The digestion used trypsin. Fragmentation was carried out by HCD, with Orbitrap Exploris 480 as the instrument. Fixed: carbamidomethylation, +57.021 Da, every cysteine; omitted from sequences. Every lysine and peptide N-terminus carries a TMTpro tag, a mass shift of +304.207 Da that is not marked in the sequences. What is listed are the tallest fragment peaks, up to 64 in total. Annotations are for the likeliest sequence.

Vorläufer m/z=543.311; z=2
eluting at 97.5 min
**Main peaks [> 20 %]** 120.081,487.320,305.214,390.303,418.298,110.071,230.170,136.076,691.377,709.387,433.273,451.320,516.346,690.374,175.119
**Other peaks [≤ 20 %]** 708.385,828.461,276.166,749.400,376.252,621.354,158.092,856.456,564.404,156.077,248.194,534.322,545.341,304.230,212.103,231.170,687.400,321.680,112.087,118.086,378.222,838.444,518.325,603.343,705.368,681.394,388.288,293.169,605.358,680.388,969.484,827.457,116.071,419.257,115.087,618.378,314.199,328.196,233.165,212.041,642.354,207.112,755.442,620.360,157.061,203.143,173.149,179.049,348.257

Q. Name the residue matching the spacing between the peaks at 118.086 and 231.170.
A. It works out to 113.084, which fits leucine or isoleucine (L/I) (residue mass 113.084).

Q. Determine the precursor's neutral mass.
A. 1084.607 Da, from (m/z − 1.00728) × 2.

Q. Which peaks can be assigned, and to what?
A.
  118.086 y1
  231.170 y2
  433.273 b1
  534.322 b2
  621.354 b3
  708.385 b4
  603.343 b3-18
  690.374 b4-18
  680.388 a4
  120.081 imm. F
  305.214 intact tag

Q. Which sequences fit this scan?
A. QTSSFLV
Reliability: firm, 98%
Other candidates: none

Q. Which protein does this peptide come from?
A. Junctional adhesion molecule A (F11R, Q9Y624), residues 293 to 299.